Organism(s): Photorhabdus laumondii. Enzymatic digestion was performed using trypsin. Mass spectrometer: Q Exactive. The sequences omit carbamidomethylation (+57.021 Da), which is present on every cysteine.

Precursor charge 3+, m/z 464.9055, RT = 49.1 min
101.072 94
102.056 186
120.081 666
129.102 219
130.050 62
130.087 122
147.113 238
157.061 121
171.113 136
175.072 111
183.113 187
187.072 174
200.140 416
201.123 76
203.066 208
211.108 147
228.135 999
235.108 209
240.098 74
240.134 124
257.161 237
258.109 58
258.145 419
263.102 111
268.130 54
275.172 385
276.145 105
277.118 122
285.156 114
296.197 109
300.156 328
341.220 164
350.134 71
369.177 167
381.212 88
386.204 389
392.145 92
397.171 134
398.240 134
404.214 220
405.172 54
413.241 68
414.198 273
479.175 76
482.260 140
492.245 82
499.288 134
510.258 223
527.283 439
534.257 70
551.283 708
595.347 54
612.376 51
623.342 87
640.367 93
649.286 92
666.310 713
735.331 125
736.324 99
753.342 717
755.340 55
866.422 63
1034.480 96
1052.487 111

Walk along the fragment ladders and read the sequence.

The neutral mass is 1391.695 Da for the 3+ precursor at m/z 464.9055.

Here is the y series, read from the C-terminus and starting from water plus a proton (19.018):
y1 147.113: +128.095 = K
y2 275.172: +128.059 = Q
y3 404.214: +129.042 = E
y4 551.283: +147.069 = F
y5 666.310: +115.027 = D
y6 753.342: +87.032 = S
y7 866.422: +113.080 = L/I
y(n) 1052.487: +186.065 = possibly W, or A + D, or E + G (order not shown)
Subtracting the last y ion from MH+: 340.21 = a gap of unknown composition

b-ion series, N-terminus onward, starting at 1.007 (a proton):
b2 228.135: +227.128 = possibly A + R, or L/I + N, or Q + V (order not shown)
b3 341.220: +113.085 = L/I
b4 398.240: +57.020 = G
b5 527.283: +129.043 = E
b6 640.367: +113.084 = L/I

Sequence with mass gaps: [227.128 Da]LGELSDFEQK. Mass does not tell L from I, so L stands for either.

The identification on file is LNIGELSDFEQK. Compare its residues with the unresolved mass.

227.128 = LN (calculated 227.127)
Peptide mass: 1391.693 Da (calculated).

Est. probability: 99%
What each peak is: y1+ (147.11) | y2+ (275.17) | y3+ (404.21) | y4+ (551.28) | y4++ (276.15) | y5+ (666.31) | y6+ (753.34) | y7+ (866.42) | y9+ (1052.49) | b2+ (228.14) | b3+ (341.22) | b4+ (398.24) | b5+ (527.28) | b6+ (640.37) | y1-H2O+ (129.10) | y1-NH3+ (130.09) | y2-H2O+ (257.16) | y2-NH3+ (258.15) | y3-H2O+ (386.20) | y4-NH3+ (534.26) | y5-NH3+ (649.29) | y6-H2O+ (735.33) | y9-H2O+ (1034.48) | b2-NH3+ (211.11) | b4-NH3+ (381.21) | b5-NH3+ (510.26) | b6-NH3+ (623.34) | a2+ (200.14) | a5+ (499.29) | a6+ (612.38) | internal IG (171.11) | internal SD-CO (175.07) | internal LS-H2O (183.11) | internal GE (187.07) | internal LS (201.12) | internal SD (203.07) | internal DF-CO (235.11) | internal EQ-H2O (240.10) | internal EQ (258.11) | internal DF (263.10) | internal FE (277.12) | internal NIG (285.16) | internal IGE (300.16) | internal SDF (350.13) | internal DFE (392.15) | internal FEQ (405.17) | internal IGEL (413.24) | internal NIGE (414.20) | internal SDFE (479.18) | imm(Q) (101.07) | imm(E) (102.06) | imm(F) (120.08) | y6-H2O+ isotope (736.32)